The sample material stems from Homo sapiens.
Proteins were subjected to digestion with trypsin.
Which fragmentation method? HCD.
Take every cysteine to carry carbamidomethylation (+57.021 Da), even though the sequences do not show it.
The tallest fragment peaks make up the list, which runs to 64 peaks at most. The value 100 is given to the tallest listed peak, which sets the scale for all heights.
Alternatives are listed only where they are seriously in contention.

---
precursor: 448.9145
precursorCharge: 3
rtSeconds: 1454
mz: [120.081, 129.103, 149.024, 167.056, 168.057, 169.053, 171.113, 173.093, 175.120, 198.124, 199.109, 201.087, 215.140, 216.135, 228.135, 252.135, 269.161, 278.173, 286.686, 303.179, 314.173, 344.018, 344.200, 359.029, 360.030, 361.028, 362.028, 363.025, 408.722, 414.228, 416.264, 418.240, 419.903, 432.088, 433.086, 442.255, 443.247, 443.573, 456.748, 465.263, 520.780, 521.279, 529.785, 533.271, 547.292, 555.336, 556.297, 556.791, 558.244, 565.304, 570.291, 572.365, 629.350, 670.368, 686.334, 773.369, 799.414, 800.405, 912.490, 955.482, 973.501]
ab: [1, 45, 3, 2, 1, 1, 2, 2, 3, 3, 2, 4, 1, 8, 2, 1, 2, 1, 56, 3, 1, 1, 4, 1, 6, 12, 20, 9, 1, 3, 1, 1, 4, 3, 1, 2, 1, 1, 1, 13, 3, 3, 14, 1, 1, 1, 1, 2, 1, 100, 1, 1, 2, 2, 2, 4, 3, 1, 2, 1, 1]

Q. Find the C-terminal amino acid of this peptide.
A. The residue is arginine (R).

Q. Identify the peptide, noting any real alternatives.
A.
1. SKAELEDLRQR, very strong, 99%

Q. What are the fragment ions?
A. 173.093 [internal AE-CO], 175.120 [y1], 198.124 [b2-H2O], 199.109 [b2-NH3], 201.087 [internal AE], 216.135 [b2], 269.161 [b3-H2O], 278.173 [y4-NH3++], 286.686 [y4++], 303.179 [y2], 314.173 [internal AEL], 344.200 [y5++], 408.722 [y6++], 419.903 [y10+++], 442.255 [y3-NH3], 456.748 [y7-NH3++], 465.263 [y7++], 520.780 [y8-H2O++], 521.279 [y8-H2O++ M+1], 529.785 [y8++], 555.336 [y4-NH3], 556.297 [y9-H2O++], 556.791 [y9-NH3++], 565.304 [y9++], 572.365 [y4], 629.350 [y10++], 670.368 [y5-NH3], 773.369 [b7], 799.414 [y6-NH3], 912.490 [y7-NH3]